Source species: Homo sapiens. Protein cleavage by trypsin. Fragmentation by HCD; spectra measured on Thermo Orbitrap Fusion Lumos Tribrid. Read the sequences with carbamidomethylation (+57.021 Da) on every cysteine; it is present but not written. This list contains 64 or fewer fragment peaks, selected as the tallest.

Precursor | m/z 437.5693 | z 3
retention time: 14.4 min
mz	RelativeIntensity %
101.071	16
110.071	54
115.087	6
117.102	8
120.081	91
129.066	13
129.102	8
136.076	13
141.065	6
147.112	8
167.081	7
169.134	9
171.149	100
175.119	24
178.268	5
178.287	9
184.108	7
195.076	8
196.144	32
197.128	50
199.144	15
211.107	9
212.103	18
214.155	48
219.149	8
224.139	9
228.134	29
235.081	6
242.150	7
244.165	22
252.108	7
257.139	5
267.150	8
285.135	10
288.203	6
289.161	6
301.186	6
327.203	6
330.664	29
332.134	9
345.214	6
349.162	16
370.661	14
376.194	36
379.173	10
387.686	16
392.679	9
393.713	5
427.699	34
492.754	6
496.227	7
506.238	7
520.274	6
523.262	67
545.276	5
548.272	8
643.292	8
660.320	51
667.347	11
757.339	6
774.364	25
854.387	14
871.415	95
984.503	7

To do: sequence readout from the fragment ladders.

A precursor at m/z 437.5693 with charge 3+ means a neutral mass of 1309.686 Da.

y series | from C-terminus | start H2O + H+ (19.018):
y1 175.119: +156.101 = R
y2 289.161: +114.042 = N
y3 376.194: +87.033 = S
y4 523.262: +147.068 = F
y5 660.320: +137.058 = H
y6 774.364: +114.044 = N
y7 871.415: +97.051 = P
y8 984.503: +113.088 = L/I
Taking the last y ion from MH+ leaves 326.19 = an unread stretch

From a start of one proton (1.007), the b ions read from the N-terminal end:
b2 199.144: +198.137 = a gap consistent with V + V
b3 327.203: +128.059 = Q

Together the steps give [198.137]QLPNHFSNR, with each open stretch written as its mass. Any L could be I.

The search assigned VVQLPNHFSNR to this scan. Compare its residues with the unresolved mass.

The gap of 198.137 is VV, calculated 198.137.
Peptide mass: 1309.689 Da (calculated).

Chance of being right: 99%
Interpreted peaks:
| m/z | ion |
|---|---|
| 175.12 | y1 |
| 289.16 | y2 |
| 376.19 | y3 |
| 523.26 | y4 |
| 660.32 | y5 |
| 330.66 | y5++ |
| 774.36 | y6 |
| 387.69 | y6++ |
| 871.42 | y7 |
| 984.50 | y8 |
| 492.75 | y8++ |
| 199.14 | b2 |
| 327.20 | b3 |
| 506.24 | y4-NH3 |
| 643.29 | y5-NH3 |
| 757.34 | y6-NH3 |
| 379.17 | y6-NH3++ |
| 854.39 | y7-NH3 |
| 427.70 | y7-NH3++ |
| 548.27 | y9-NH3++ |
| 171.15 | a2 |
| 184.11 | internal PN-CO |
| 212.10 | internal PN |
| 214.16 | internal QL-CO |
| 228.13 | internal VQ |
| 242.15 | internal QL |
| 252.11 | internal NH |
| 257.14 | internal HF-CO |
| 285.14 | internal HF |
| 349.16 | internal PNH |
| 496.23 | internal PNHF |
| 101.07 | imm. Q |
| 110.07 | imm. H |
| 120.08 | imm. F |